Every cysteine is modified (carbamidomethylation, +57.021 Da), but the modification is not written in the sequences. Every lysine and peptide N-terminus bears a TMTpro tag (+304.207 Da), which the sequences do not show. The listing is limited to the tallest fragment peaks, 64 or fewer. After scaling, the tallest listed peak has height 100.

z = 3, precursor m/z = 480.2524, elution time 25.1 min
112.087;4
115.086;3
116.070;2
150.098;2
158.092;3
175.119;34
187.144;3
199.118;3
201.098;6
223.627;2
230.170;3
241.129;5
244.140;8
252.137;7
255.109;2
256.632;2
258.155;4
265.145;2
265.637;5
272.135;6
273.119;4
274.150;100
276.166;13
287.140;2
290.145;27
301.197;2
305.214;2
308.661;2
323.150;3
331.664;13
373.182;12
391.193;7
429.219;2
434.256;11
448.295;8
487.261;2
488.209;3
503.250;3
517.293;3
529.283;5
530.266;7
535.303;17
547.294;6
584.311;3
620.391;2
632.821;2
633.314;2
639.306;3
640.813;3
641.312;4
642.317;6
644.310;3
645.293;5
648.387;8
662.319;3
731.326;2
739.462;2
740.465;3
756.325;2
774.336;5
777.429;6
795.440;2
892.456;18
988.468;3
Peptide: ETLEDTRDR
P(correct): 99%
Chemical formula: C52[13C]7H100N16[15N]2O23; Calculated monoisotopic mass: 1437.7384 Da; Mass error: -2.1 ppm; Bonds covered: 8 of 8; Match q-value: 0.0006; From protein: Apolipoprotein B-100 (APOB, P04114); Protein's organism: Homo sapiens; Precursor neutral mass: 1437.735 Da; Order not fixed by the main ion series: none
Fragment matches: 112.087 = Imm-R-NH3 | 158.092 = y1-NH3+ | 175.119 = y1+ | 223.627 = y3++ | 258.155 = int TR | 265.145 = y4-H2O++ | 265.637 = y4-NH3++ | 272.135 = y2-H2O+ | 273.119 = y2-NH3+ | 274.150 = y4++ | 290.145 = y2+ | 305.214 = tag ion | 323.150 = y5-NH3++ | 331.664 = y5++ | 373.182 = int DTR | 429.219 = y3-NH3+ | 434.256 = b1+ | 488.209 = int DTRD | 503.250 = y8++ | 517.293 = b2-H2O+ | 529.283 = y4-H2O+ | 530.266 = y4-NH3+ | 535.303 = b2+ | 547.294 = y4+ | 620.391 = a3+ | 632.821 = b8++ | 644.310 = y5-H2O+ | 645.293 = y5-NH3+ | 648.387 = b3+ | 662.319 = y5+ | 774.336 = y6-NH3+ | 777.429 = b4+ | 892.456 = b5+ | 988.468 = y8-NH3+

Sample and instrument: The sample was taken from Homo sapiens. The proteins had been digested by trypsin. These are HCD spectra acquired on Orbitrap Exploris 480.